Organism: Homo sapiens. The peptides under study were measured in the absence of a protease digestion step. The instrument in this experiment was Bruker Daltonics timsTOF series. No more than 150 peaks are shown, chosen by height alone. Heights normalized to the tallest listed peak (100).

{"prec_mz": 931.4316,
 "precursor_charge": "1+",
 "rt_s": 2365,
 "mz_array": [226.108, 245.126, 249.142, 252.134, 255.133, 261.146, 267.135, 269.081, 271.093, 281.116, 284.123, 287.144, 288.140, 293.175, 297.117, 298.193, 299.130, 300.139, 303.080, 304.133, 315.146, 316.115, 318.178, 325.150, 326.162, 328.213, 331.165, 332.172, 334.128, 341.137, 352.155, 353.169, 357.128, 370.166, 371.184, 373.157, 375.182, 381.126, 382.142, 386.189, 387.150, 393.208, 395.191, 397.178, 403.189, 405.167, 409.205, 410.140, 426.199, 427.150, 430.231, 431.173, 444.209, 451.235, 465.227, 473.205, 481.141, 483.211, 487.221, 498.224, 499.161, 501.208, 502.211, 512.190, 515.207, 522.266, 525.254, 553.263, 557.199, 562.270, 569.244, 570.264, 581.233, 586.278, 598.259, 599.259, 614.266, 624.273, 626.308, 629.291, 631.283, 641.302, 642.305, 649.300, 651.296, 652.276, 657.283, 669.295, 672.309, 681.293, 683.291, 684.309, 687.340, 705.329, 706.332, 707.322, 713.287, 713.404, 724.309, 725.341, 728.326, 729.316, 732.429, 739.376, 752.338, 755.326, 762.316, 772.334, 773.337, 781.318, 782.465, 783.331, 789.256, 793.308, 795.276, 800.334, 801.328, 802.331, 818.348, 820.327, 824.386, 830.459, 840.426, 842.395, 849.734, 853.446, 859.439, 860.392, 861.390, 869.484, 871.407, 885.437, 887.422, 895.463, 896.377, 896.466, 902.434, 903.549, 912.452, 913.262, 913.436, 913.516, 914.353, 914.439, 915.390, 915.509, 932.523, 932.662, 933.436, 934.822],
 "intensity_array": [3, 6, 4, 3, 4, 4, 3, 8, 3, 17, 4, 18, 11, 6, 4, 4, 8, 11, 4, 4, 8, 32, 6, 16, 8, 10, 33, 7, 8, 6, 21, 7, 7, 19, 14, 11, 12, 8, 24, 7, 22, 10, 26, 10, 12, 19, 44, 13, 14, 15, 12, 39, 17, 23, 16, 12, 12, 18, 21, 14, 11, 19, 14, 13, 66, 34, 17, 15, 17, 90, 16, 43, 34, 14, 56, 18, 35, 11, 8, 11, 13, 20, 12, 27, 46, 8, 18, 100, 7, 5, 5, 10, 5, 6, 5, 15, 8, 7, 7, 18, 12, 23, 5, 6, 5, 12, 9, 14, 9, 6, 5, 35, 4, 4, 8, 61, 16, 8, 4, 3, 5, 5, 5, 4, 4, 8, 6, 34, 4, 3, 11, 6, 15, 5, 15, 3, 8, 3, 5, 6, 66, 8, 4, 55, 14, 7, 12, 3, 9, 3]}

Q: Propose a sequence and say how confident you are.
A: APNSPMAML
Estimated probability: 99%

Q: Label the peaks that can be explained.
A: 562.270: y5 | 649.300: y6 | 860.392: y8 | 370.166: b4 | 598.259: b6 | 669.295: b7 | 800.334: b8 | 245.126: y2-H2O | 631.283: y6-H2O | 352.155: b4-H2O | 581.233: b6-NH3 | 652.276: b7-NH3 | 570.264: a6 | 641.302: a7 | 772.334: a8 | 299.130: int. PNS | 300.139: int. PMA | 431.173: int. PMAM | 599.259: b6 iso1 | 642.305: a7 iso1 | 773.337: a8 iso1 | 801.328: b8 iso1 | 802.331: b8 iso2 | 861.390: y8 iso1